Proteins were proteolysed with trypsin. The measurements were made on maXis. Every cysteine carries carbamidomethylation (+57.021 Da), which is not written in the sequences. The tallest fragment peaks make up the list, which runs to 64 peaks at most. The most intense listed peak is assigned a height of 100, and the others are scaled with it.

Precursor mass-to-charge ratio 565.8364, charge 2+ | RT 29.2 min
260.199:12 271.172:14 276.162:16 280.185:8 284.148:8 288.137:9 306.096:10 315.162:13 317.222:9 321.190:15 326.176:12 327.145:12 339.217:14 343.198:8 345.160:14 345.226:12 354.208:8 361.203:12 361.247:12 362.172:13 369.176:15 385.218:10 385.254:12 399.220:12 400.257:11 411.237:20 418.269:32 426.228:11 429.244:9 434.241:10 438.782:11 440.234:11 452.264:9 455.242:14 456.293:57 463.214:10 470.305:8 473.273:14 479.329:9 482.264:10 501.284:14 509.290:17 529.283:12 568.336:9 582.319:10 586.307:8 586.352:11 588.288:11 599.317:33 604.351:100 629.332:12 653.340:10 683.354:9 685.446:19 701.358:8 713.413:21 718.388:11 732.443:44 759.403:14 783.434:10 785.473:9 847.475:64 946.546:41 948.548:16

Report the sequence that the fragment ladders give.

The uncharged mass of the precursor at m/z 565.8364 (2+) is 1129.658 Da.

Start at 19.018 (water plus a proton) and follow the y series from the C-terminus:
y2 260.199: +241.181 = a gap that fits K + L/I (order open)
y3 361.247: +101.048 = T
y4 418.269: +57.022 = G
y5 604.351: +186.082 = W
y6 732.443: +128.092 = K
y7 847.475: +115.032 = D
y8 946.546: +99.071 = V
Intact peptide (MH+) less the final y ion: 184.12 = a gap that fits A + L/I (order open)

What the steps support is [184.12]VDKWGT[241.181]; they leave the rest open.

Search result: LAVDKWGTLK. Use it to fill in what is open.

- LA: calculated 184.121, observed 184.12
- LK: calculated 241.179, observed 241.181
Its calculated mass is 1129.650 Da, and the precursor gives 1129.658.

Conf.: 99%
Interpreted peaks: y2 260.199; y3 361.247; y4 418.269; y5 604.351; y6 732.443; y7 847.475; y8 946.546; y9++ 509.290; b6 713.413; y4-H2O 400.257; WGT-H2O internal 327.145; VDK internal 343.198; WGT internal 345.160; VDKW internal 529.283